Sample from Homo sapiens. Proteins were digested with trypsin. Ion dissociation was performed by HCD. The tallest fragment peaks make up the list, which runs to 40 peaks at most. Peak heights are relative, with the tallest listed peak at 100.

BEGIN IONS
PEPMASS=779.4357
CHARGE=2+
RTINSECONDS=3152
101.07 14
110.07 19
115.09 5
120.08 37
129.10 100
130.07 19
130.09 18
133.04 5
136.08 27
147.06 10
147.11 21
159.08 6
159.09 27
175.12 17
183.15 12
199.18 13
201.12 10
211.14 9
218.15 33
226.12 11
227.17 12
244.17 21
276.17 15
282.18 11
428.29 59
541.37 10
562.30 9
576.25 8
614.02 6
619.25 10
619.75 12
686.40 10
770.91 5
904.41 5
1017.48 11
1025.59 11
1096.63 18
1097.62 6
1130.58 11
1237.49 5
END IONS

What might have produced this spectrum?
{"ADFKANQEILPIAK": "near certain, 99%"}

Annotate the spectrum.
immonium Q (101.07); immonium F (120.08); y1-H2O (129.10); y1-NH3 (130.09); y1 (147.11); a2 (159.08); y2-NH3 (201.12); y2 (218.15); internal-PIA (282.18); y4 (428.29); y5 (541.37); y12++ (686.40); precursor-NH3++ (770.91); b8 (904.41); b9 (1017.48); y9 (1025.59); y10 (1096.63); b10 (1130.58)

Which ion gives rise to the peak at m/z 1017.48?
Peak at m/z 1017.48, assigned b9: the first 9 residues (ADFKANQEI), charge 1+.

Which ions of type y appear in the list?
y1, y2, y4, y5, y9, y10 and y12.

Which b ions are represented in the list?
b8, b9 and b10.